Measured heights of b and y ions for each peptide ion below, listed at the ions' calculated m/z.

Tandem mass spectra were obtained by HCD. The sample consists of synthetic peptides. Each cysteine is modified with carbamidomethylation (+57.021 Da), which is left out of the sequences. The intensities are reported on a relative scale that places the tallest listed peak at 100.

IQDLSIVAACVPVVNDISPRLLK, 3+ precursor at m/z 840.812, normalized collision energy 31
147.113 7 y1
242.150 50 b2
357.177 83 b3
470.261 12 b4
528.314 9 y9++
557.293 10 b5
577.848 4 y10++
626.435 11 y5
670.377 9 b6
675.909 40 y12++
713.467 14 y6
725.443 8 y13++
769.445 4 b7
805.458 7 y14++
826.551 14 y7
840.977 31 y15++
876.495 17 y16++
926.030 19 y17++
941.578 7 y8
982.572 10 y18++
1026.088 11 y19++
1055.621 22 y9
1082.630 4 y20++
1140.143 7 y21++
1154.689 16 y10
1350.810 100 y12
1449.879 7 y13
1609.909 5 y14

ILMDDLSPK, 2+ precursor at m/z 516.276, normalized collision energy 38
147.113 15 y1
227.175 19 b2
244.166 100 y2
331.198 40 y3
403.192 1 y7++
444.282 15 y4
559.309 12 y5
588.270 1 b5
674.336 20 y6
805.376 43 y7
918.460 17 y8

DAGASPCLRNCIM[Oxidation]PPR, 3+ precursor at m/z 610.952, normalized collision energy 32
175.119 20 y1
187.071 34 b2
244.093 47 b3
272.172 3 y2
315.130 14 b4
369.224 8 y3
402.162 5 b5
516.260 7 y4
530.263 16 y8++
586.805 3 y9++
666.820 9 y10++
715.347 82 y11++
758.863 75 y12++
794.381 100 y13++
822.892 77 y14++
858.411 3 y15++
928.431 6 b9

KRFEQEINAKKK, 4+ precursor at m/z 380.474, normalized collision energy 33
147.113 53 y1
237.674 24 y4++
275.208 90 y2
281.161 43 b4++
294.695 19 y5++
351.237 27 y6++
363.208 12 y9+++
403.303 51 y3
409.711 47 b6++
415.758 10 y7++
464.265 16 y11+++
474.340 74 y4
523.275 15 b8++
561.314 51 b4
588.383 100 y5
689.373 24 b5
701.467 19 y6
818.416 53 b6

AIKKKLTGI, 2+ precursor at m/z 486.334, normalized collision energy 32
132.102 10 y1
185.128 22 b2
189.123 20 y2
290.171 12 y3
313.223 2 b3
341.752 1 b6++
392.276 17 b7++
394.274 100 y7++
403.255 3 y4
420.787 14 b8++
441.318 5 b4
450.816 33 y8++
531.350 31 y5
569.413 5 b5
659.445 68 y6
682.497 12 b6
783.545 7 b7
787.540 98 y7
840.567 3 b8
900.624 2 y8

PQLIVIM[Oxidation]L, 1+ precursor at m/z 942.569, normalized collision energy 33
132.102 1 y1
226.119 57 b2
279.137 10 y2
339.203 100 b3
392.221 5 y3
452.287 52 b4
491.290 1 y4
551.355 26 b5
604.374 1 y5
664.439 5 b6
717.458 1 y6
811.475 1 b7

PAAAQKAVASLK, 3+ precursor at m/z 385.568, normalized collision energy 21
147.113 18 y1
169.097 20 b2
240.134 16 b3
259.171 1 y5++
260.197 3 y2
284.166 7 b6++
294.689 7 y6++
311.171 20 b4
319.685 27 b7++
347.229 6 y3
358.737 8 y7++
369.219 7 b8++
404.737 1 b9++
418.266 30 y4
422.766 2 y8++
439.230 17 b5
448.253 5 b10++
458.285 10 y9++
493.803 70 y10++
504.795 3 b11++
517.334 38 y5
529.322 100 y11++
567.325 12 b6
588.372 43 y6
638.362 2 b7
716.466 6 y7
895.500 3 b10